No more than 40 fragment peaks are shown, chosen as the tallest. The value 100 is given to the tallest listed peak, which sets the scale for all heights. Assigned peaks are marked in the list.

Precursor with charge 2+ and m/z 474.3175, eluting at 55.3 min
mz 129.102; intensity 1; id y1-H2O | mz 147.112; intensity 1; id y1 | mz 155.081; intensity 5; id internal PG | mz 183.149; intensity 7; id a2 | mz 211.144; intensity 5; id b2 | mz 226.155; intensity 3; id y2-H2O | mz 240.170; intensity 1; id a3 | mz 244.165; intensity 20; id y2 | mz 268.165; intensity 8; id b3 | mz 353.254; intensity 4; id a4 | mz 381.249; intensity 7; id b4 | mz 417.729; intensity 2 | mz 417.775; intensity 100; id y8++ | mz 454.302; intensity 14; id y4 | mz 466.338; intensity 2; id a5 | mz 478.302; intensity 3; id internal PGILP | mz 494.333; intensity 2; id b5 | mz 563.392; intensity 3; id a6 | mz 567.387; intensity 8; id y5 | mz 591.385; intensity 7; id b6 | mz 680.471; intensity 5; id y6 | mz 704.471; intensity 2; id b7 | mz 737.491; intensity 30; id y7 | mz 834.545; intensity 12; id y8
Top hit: LPGILPLPK
ID confidence: 99%
PTMs: none; Monoisotopic mass: 946.6215 Da; Precursor mass error: -1.2 ppm; Explained intensity: 99%; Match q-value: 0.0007; Observed mass: 946.620 Da; Order not shown by the fragments: none

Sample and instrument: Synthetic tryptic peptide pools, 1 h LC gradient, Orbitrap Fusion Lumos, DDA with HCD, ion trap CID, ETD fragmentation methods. The method of fragmentation was HCD. These are synthetic peptides, not a digest.